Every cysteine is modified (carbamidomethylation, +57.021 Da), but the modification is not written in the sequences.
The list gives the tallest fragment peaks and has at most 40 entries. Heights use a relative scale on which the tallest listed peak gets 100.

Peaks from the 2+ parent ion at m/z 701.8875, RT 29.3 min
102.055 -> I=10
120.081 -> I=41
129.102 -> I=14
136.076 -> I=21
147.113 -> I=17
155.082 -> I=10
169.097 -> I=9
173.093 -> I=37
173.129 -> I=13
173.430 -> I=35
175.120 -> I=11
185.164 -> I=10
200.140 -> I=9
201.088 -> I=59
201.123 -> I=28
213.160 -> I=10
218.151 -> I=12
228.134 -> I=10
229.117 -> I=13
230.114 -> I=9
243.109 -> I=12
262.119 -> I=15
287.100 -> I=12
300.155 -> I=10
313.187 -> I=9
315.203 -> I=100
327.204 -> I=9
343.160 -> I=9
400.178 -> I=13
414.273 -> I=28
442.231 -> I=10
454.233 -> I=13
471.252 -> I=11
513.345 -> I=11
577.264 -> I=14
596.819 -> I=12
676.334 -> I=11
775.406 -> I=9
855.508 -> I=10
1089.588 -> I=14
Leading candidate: AEISFENVVVPAK
Reliability: 99%
Other candidates: none in contention
Modified residues: none | Elemental formula: C64H103N15O20 | Error: +7.2 ppm | Explained intensity: 60% | Bond coverage: 8 of 12 | Stretches of unproven order: A1-E2, S4-F5, E6-V8
Annotated peaks:
ion	m/z
E immonium	102.06
F immonium	120.08
y1-H2O+	129.10
y1+	147.11
internal PA	169.10
a2+	173.09
y2-H2O+	200.14
b2+	201.09
y2-NH3+	201.12
y2+	218.15
internal NVV	313.19
y3+	315.20
internal ENV	343.16
y4+	414.27
internal ENVV	442.23
y5+	513.35
y8+	855.51
y10+	1089.59

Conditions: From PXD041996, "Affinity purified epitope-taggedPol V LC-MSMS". This sample is of Arabidopsis thaliana origin. Experimental condition: strain: T87 cell line; material: cultured cells; genotype: stably expressing 3xFLAG-10xHis-NRPE1 and GFP; extract: anti-FLAG affinity purified Pol V complex; medium: JPL3 medium. Protein cleavage by trypsin. Fragmentation: HCD; instrument: Q Exactive.